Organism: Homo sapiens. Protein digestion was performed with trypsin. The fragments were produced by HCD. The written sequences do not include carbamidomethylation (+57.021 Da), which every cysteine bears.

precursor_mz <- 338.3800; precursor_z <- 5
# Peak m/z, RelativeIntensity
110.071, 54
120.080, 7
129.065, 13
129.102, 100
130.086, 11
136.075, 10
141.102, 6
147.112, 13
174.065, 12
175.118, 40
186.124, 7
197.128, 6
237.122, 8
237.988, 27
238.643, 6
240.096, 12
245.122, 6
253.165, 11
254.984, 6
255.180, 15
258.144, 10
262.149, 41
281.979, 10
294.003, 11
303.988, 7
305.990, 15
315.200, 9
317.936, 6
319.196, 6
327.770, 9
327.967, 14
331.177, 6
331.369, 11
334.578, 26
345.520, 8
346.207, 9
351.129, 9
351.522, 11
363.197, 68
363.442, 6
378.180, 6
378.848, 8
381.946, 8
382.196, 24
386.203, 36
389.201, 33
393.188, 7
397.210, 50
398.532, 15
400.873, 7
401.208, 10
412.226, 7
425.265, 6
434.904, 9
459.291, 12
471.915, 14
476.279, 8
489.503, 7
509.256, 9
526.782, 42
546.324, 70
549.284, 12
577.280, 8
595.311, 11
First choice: QQQLHGERPHLTSR selected as M+1
Est. probability: 85%
Other possibilities: none of these (prob. 15%)
Mods: none | Chemical formula: C70H115N27O22 | Share of listed intensity explained: 35% | From protein: Coiled-coil domain-containing protein 137 (CCDC137, Q6PK04)
Ion assignments:
imm. H: 110.071
y1: 175.118
y4^2: 238.643
b2-NH3: 240.096
y2-NH3: 245.122
y2: 262.149
p-H2O^5: 334.578
y9^3: 351.522
y3: 363.197
y10^3: 397.210
y11^3: 434.904
y4: 476.279
y9^2: 526.782
y10^2: 595.311